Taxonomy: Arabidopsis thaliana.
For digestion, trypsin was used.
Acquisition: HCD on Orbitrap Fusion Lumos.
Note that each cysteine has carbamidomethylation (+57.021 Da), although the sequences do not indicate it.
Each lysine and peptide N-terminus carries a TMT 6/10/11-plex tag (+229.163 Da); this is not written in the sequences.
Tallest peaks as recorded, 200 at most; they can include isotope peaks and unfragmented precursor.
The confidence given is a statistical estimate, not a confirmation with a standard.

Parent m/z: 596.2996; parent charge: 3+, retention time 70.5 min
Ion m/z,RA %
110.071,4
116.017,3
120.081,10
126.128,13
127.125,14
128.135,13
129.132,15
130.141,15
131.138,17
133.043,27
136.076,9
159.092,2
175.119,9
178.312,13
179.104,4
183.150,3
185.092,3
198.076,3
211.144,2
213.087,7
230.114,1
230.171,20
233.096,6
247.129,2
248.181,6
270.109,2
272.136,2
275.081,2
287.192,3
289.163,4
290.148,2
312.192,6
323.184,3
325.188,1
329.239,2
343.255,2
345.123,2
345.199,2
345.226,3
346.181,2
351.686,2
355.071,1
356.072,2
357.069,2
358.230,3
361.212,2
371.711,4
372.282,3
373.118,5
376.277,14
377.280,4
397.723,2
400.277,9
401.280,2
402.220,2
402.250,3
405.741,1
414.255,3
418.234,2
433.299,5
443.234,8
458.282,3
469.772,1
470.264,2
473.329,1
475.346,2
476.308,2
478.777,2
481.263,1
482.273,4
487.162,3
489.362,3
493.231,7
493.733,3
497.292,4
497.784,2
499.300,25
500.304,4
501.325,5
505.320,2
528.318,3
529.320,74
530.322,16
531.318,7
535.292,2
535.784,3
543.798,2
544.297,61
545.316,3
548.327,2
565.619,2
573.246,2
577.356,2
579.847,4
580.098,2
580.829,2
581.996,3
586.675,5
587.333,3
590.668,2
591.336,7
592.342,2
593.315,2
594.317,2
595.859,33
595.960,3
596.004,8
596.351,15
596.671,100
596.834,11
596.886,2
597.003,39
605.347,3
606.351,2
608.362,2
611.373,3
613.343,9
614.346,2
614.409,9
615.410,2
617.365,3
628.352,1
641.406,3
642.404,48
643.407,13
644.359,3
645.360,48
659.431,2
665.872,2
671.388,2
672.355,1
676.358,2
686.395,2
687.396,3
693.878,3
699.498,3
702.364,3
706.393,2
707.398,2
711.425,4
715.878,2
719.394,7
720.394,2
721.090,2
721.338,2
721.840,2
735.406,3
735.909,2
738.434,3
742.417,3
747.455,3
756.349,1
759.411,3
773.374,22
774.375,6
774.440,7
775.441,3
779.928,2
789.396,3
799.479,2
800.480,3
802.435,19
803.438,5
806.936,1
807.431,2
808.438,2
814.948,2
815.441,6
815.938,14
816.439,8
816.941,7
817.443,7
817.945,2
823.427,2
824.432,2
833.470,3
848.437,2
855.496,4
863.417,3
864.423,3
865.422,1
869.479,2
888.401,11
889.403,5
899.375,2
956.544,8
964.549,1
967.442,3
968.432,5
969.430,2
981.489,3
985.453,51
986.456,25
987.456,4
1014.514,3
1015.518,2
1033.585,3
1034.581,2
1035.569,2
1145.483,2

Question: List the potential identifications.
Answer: GIEICPDCNPLNR
Match probability: 0.99
Next best: n/a

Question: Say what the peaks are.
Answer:
reporter ion	126.128
reporter ion	127.125
reporter ion	128.135
reporter ion	129.132
reporter ion	130.141
reporter ion	131.138
imm(C(cam))	133.043
y1	175.119
internal PL-CO	183.150
internal PD-CO	185.092
internal PL	211.144
internal PD	213.087
tag ion	230.171
y2-NH3	272.136
internal CN	275.081
b1	287.192
y2	289.163
internal NPL	325.188
a2	372.282
internal CPD	373.118
b2	400.277
b2 13C	401.280
y3	402.250
y4-NH3	482.273
internal PDCN	487.162
y8^2+	493.231
y8^2+ 13C	493.733
y4	499.300
y4 13C	500.304
a3	501.325
b3	529.320
b3 13C	530.322
y9^2+	573.246
y5	613.343
y5 13C	614.346
a4	614.409
a4 13C	615.410
b4	642.404
b4 13C	643.407
y6-NH3	756.349
y6	773.374
y6 13C	774.375
a5	774.440
a5 13C	775.441
b5	802.435
b5 13C	803.438
y7	888.401
y7 13C	889.403
y8-H2O	967.442
y8-NH3	968.432
y8-NH3 13C	969.430
y8	985.453
y8 13C	986.456
y8 13C2	987.456
b7	1014.514
b7 13C	1015.518
y9	1145.483

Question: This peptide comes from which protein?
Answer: Patatin (At1g33270, A0A178W4A0), residues 301 to 313 (shared; other genes: 1).

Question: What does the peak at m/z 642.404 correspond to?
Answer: m/z 642.404 represents b4, namely the first 4 residues (GIEI), charge 1+.

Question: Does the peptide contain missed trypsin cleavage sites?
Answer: No site was missed.

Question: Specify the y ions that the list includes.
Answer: y1, y2, y3, y4, y5, y6, y7, y8 and y9.